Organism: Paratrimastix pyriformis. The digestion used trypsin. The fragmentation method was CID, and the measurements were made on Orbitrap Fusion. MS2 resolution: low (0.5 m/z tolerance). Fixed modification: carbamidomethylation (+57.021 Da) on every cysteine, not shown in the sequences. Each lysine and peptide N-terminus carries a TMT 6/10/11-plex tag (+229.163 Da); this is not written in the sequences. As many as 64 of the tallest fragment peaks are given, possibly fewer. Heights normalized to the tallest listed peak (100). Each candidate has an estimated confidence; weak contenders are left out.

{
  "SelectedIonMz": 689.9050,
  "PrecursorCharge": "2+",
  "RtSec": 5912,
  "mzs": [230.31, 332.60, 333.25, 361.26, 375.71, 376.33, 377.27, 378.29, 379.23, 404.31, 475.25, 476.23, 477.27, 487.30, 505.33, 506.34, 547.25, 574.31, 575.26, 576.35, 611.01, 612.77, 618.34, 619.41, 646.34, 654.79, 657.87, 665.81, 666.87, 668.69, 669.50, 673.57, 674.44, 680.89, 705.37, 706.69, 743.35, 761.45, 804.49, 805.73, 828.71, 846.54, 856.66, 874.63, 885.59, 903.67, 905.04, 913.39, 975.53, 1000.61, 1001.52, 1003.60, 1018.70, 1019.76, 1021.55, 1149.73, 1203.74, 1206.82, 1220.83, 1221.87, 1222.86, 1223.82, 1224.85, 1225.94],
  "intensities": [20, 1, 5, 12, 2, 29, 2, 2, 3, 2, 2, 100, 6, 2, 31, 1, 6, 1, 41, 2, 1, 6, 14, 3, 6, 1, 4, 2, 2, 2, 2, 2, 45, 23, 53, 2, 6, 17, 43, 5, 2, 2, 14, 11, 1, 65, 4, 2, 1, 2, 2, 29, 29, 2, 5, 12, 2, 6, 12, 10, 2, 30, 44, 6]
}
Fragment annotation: y(1) 376.33; y(2) 505.33; y(3) 618.34; y(4) 705.37; y(5) 804.49; y(6) 903.67; y(7) 1018.70; b(1) 361.26; b(2) 476.23; b(3) 575.26; b(4) 674.44; b(5) 761.45; b(6) 874.63; b(7) 1003.60; y(7)-H2O 1000.61; b(5)-H2O 743.35; b(6)-H2O 856.66; a(1) 333.25; a(3) 547.25; a(4) 646.34; a(6) 846.54; precursor-H2O++ 680.89; y(1) isotope 377.27; b(2) isotope 477.27; y(2) isotope 506.34; b(3) isotope 576.35; y(3) isotope 619.41; y(7) isotope 1019.76
Assignment: MDVVSIEK, probability 0.99
Precursor mass error: +0.8 ppm
Matched intensity: 74%
From protein: 40S ribosomal protein S4 (PAPYR_1724, A0ABQ8UVP0)
Location: 87-94
Organism: Paratrimastix pyriformis
Precursor neutral mass: 1377.795 Da
Cleavage: one end was not made by the enzyme